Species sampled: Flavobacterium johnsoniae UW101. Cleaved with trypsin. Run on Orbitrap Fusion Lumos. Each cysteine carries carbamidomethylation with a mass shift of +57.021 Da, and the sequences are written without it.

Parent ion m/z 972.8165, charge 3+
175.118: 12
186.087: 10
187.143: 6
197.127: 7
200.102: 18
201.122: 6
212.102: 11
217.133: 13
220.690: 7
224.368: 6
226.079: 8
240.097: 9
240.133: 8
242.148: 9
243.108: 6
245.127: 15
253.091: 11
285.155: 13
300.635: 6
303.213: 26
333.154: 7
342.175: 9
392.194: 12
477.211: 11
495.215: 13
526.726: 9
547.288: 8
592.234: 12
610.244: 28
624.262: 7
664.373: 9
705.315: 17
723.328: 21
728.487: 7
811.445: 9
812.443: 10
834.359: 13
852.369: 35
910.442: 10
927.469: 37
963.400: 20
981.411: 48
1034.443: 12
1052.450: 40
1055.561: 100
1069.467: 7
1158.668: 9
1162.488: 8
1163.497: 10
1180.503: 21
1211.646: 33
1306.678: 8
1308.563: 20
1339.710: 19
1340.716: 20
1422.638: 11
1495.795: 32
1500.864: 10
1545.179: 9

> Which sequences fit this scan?
1) EVEHDIEEAQQIGVQGVPFFVFDRK	99%

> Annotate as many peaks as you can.
186.087: int QG, 197.127: int VP, 200.102: int AQ, 201.122: a2, 217.133: int PF-CO, 242.148: int QI, 245.127: int PF, 253.091: int HD, 285.155: int GVQ, 303.213: y2, 342.175: int GVQG, 392.194: int PFF, 477.211: b4-H2O, 495.215: b4, 526.726: b9^2+, 592.234: b5-H2O, 610.244: b5, 664.373: y5, 705.315: b6-H2O, 723.328: b6, 811.445: y6, 812.443: y6 iso1, 834.359: b7-H2O, 852.369: b7, 963.400: b8-H2O, 981.411: b8, 1034.443: b9-H2O, 1052.450: b9, 1055.561: y8, 1162.488: b10-H2O, 1163.497: b10-H2O iso1, 1180.503: b10, 1211.646: y10, 1308.563: b11, 1339.710: y11, 1340.716: y11 iso1, 1495.795: y13
Another precursor seems to contribute: AFNITQIDTDVKVLGLAK/2 at m/z 973.54, with 333.154: b3, 547.288: b5, 1158.668: y11, 1500.864: y14